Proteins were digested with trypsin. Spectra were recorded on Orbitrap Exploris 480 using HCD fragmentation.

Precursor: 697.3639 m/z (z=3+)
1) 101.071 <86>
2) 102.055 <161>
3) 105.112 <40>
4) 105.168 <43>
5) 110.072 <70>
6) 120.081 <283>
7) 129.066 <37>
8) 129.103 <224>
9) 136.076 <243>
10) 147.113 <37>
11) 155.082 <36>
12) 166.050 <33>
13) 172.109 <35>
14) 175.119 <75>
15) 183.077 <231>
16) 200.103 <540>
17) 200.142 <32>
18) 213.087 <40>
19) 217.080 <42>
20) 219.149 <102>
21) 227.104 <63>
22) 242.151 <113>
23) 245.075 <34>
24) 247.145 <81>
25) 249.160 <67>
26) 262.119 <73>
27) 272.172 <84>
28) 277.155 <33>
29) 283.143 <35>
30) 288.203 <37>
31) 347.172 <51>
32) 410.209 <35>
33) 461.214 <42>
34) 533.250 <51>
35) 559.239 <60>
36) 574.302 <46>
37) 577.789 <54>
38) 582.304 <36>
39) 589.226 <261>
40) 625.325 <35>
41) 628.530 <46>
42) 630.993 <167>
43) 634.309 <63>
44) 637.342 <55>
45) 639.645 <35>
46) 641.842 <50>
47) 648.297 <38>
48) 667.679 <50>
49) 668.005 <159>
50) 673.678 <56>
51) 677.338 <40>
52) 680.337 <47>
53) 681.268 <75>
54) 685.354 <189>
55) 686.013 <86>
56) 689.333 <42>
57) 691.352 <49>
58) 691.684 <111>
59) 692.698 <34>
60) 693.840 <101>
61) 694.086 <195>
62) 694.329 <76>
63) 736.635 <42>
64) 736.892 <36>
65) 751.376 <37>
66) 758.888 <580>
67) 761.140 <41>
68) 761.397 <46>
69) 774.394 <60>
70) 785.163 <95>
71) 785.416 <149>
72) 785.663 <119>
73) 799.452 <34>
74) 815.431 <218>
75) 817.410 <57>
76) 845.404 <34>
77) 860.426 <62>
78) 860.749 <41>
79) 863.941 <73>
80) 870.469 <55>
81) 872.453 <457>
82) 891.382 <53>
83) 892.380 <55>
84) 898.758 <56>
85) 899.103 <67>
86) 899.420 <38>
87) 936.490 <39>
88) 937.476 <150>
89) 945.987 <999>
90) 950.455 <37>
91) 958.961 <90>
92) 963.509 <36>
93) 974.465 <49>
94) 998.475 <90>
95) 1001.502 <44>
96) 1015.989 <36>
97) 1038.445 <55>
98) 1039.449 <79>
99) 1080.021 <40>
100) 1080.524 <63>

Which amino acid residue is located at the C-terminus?
It is arginine (R).

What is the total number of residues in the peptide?
18 residues long.

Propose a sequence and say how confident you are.
AQFNIFSKRPTFSNGYGR
P(correct): 0.90
Competing matches: none found

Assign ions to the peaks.
y_1+ 175.119, y_9+ 998.475, y_10++ 577.789, y_11++ 641.842, y_12++ 685.354, y_13++ 758.888, y_14++ 815.431, y_15++ 872.453, y_16++ 945.987, y_16+++ 630.993, y_17+++ 673.678, b_2+ 200.103, b_3+ 347.172, b_4+ 461.214, b_5+ 574.302, b_8+ 936.490, y_15-NH3++ 863.941, y_16-NH3++ 937.476, y_17-NH3++ 1001.502, b_2-NH3+ 183.077, b_11-NH3++ 637.342, a_2+ 172.109, p-H2O+++ 691.352, p-NH3+++ 691.684, int(FN) 262.119, Q immonium 101.071, F immonium 120.081, Y immonium 136.076